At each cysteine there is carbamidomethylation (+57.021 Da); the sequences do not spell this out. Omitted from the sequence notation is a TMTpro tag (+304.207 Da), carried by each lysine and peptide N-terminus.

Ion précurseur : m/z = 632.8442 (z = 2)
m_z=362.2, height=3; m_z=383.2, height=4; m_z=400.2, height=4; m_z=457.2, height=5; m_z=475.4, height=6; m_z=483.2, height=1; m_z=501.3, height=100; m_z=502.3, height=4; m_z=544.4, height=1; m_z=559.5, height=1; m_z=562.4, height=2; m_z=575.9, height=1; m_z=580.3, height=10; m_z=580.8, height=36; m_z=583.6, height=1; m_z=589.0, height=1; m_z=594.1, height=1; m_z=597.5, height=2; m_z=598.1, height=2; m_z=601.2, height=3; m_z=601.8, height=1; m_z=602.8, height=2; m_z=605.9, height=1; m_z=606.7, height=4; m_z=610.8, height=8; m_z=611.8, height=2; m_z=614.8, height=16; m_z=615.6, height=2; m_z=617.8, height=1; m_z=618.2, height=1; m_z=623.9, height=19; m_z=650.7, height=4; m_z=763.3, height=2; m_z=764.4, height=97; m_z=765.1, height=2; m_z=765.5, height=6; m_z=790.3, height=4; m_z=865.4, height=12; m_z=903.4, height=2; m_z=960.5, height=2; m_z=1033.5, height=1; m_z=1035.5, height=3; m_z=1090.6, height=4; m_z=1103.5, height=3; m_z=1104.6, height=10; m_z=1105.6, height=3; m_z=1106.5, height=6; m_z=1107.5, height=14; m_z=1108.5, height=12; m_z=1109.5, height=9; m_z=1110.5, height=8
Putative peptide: GISSDTPQR
Confidence: very high, 99%
Next best: nothing close
Molecular formula: C46[13C]7H90N14[15N]2O19
Calculated mass: 1263.6744 Da
Mass error: -0.4 ppm
Share of listed intensity explained: 58%
Cleavages seen: 5 of 8
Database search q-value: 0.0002
Protein match: Serine/threonine protein kinase (KY5_4050, A0A291QBX3)
Position in protein: 219-227
Ions assigned:
362.2 → b1
383.2 → y3-NH3
400.2 → y3
457.2 → b2-H2O
475.4 → b2
501.3 → y4
502.3 → y4 M+1
623.9 → precursor-H2O++
764.4 → b5
790.3 → y7
865.4 → b6
1090.6 → b8

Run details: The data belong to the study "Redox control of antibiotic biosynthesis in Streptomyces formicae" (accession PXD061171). Species sampled: Streptomyces formicae. The sample: material: whole-cell biomass; medium: SFM agar; time: 5 days growth. Digestion protease: trypsin. Instrument and fragmentation method: Orbitrap Eclipse, CID. The fragment scans are low resolution (about ±0.5 m/z).